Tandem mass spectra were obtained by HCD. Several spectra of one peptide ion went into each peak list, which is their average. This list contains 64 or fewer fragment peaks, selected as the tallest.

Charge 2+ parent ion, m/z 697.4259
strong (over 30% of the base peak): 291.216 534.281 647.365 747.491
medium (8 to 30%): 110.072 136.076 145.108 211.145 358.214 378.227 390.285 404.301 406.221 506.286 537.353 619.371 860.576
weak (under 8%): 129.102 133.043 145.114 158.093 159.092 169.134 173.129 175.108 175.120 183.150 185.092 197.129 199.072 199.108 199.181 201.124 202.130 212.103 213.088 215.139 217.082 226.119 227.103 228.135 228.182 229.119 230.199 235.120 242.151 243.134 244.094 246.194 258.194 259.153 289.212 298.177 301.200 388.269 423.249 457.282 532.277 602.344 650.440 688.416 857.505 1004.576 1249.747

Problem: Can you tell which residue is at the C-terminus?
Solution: K, that is, lysine.

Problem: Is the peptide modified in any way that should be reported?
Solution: Yes, the peptide carries an iTRAQ 4-plex tag on the N-terminus and an iTRAQ 4-plex tag on K10.

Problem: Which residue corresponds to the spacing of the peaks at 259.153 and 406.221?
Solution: The peaks are 147.068 apart, matching phenylalanine (F) with residue mass 147.068.

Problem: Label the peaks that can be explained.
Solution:
mz,ion
145.108,whole tag
183.150,internal IP-CO
202.130,b1
211.145,internal IP
242.151,internal QI
259.153,b2
291.216,y1
358.214,internal PIF
378.227,a3
390.285,y2
406.221,b3
457.282,internal PIFV
506.286,a4
534.281,b4
537.353,y3
619.371,a5
647.365,b5
650.440,y4
747.491,y5
857.505,b7
860.576,y6
1004.576,b8

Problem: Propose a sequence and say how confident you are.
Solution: (itraq4)-GGFQIPIFVK(itraq4)
Estimated probability: 99%